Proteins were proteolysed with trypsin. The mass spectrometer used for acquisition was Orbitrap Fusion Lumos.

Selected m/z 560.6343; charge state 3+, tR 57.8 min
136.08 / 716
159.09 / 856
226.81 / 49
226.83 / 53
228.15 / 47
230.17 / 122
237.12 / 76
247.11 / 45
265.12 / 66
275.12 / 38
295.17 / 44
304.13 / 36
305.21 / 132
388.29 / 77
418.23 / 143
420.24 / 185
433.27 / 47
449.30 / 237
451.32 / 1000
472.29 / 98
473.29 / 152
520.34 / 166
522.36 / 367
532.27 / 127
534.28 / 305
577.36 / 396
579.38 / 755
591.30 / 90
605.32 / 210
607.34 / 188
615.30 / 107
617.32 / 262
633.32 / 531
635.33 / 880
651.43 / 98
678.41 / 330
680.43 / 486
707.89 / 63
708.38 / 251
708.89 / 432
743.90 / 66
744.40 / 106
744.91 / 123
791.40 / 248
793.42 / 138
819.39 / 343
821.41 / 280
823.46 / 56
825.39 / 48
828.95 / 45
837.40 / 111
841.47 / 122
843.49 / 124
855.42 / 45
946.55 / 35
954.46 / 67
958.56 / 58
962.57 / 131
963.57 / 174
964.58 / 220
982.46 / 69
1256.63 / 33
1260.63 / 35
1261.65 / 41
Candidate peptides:
- [+304.2071]-DNTW[+15.9949]YTGAK[+304.2071] | good, 90%
Modifications: a TMTpro tag on the N-terminus, oxidation on W4 and a TMTpro tag on K9
Molecular formula: C63[13C]14H116N14[15N]4O23
Cleavages seen: 8 of 8
Precursor neutral mass: 1678.881 Da
Fragment annotation:
y1	451.32
y2	522.36
y3	579.38
y4	680.43
y5	843.49
b1	420.24
b2	534.28
b3	635.33
b4	837.40
b3-H2O	617.32
b4-H2O	819.39
b5-H2O	982.46
a3	607.34
int(YT-CO)	237.12
int(YT-H2O)	247.11
int(YT)	265.12
int(TW[+15.9949])	304.13
immonium Y	136.08
immonium W	159.09
whole tag	305.21